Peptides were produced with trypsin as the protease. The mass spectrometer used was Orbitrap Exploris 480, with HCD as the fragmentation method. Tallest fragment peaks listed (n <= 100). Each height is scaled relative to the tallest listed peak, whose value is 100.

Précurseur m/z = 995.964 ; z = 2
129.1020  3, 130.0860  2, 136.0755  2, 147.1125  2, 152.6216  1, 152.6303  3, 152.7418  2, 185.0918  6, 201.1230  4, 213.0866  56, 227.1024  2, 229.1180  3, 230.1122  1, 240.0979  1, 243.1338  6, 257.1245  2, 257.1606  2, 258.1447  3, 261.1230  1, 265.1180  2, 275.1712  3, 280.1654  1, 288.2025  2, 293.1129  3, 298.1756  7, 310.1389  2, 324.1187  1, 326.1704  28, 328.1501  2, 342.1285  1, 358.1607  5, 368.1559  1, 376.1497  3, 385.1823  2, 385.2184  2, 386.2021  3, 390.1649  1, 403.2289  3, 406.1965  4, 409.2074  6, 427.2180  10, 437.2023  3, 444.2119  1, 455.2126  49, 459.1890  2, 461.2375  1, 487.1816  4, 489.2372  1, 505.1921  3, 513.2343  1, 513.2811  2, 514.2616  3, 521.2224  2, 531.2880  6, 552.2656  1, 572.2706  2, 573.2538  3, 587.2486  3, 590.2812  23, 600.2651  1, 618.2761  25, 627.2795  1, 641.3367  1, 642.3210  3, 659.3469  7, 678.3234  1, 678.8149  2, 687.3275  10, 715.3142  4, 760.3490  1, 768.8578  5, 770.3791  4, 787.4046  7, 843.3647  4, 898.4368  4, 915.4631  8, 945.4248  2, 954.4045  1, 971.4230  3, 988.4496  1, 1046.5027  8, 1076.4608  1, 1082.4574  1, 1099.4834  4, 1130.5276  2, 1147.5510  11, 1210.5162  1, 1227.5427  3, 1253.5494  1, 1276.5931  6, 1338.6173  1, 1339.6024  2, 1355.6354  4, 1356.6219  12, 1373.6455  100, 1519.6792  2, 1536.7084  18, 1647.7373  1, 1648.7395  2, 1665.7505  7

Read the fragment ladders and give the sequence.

The precursor, m/z 995.964 with charge state 2+, has neutral mass 1989.913 Da.

The y series is read from the C-terminus and starts from water plus a proton (19.018):
y1 147.1125: +128.0947 = K
y2 275.1712: +128.0587 = Q
y3 403.2289: +128.0577 = Q
y4 531.2880: +128.0591 = Q
y5 659.3469: +128.0589 = Q
y6 787.4046: +128.0577 = Q
y7 915.4631: +128.0585 = Q
y8 1046.5027: +131.0396 = M
y9 1147.5510: +101.0483 = T
y10 1276.5931: +129.0421 = E
y11 1373.6455: +97.0524 = P
y12 1536.7084: +163.0629 = Y
y13 1665.7505: +129.0421 = E
What is left from the last y ion to MH+: 325.17 = a gap that this step does not resolve

For the b series, read from the N-terminus and start from a proton (1.007):
b2 213.0866: +212.0793 = perhaps D + P (order unknown)
b3 326.1704: +113.0838 = L/I
b4 455.2126: +129.0422 = E
b5 618.2761: +163.0635 = Y
b(n) 945.4248: +327.1487 = a gap that this step does not resolve
b(n) 1076.4608: +131.0360 = M

Sequence with mass gaps: <212.0793>LEYPETMQQQQQQK. I and L are not distinguished.

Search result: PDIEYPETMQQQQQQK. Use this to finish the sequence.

- PD: calculated 212.080, observed 212.0793
Calculated mass 1989.910 Da; observed 1989.913 Da.

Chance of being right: 99%
Peak annotations:
- 129.1020: y1-H2O
- 130.0860: y1-NH3
- 136.0755: immonium Y
- 147.1125: y1
- 185.0918: a2
- 201.1230: DI-CO internal
- 213.0866: b2
- 227.1024: PE internal
- 229.1180: DI internal
- 243.1338: IE internal
- 257.1245: QQ internal
- 257.1606: y2-H2O
- 258.1447: y2-NH3
- 261.1230: YP internal
- 265.1180: EY-CO internal
- 275.1712: y2
- 293.1129: EY internal
- 298.1756: a3
- 310.1389: PET-H2O internal
- 326.1704: b3
- 328.1501: PET internal
- 358.1607: DIE internal
- 385.1823: QQQ internal
- 385.2184: y3-H2O
- 386.2021: y3-NH3
- 390.1649: EYP internal
- 403.2289: y3
- 406.1965: IEY internal
- 427.2180: a4
- 437.2023: b4-H2O
- 455.2126: b4
- 459.1890: PETM internal
- 513.2811: y4-H2O
- 514.2616: y4-NH3
- 521.2224: DIEY internal
- 531.2880: y4
- 587.2486: PETMQ internal
- 590.2812: a5
- 600.2651: b5-H2O
- 618.2761: b5
- 642.3210: y5-NH3
- 659.3469: y5
- 678.3234: y11-H2O^2
- 678.8149: y11-NH3^2
- 687.3275: y11^2
- 760.3490: y12-NH3^2
- 768.8578: y12^2
- 770.3791: y6-NH3
- 787.4046: y6
- 898.4368: y7-NH3
- 915.4631: y7
- 945.4248: b8
- 1046.5027: y8
- 1076.4608: b9
- 1130.5276: y9-NH3
- 1147.5510: y9
- 1276.5931: y10
- 1355.6354: y11-H2O
- 1356.6219: y11-NH3
- 1373.6455: y11
- 1519.6792: y12-NH3
- 1536.7084: y12
- 1647.7373: y13-H2O
- 1648.7395: y13-H2O 13C
- 1665.7505: y13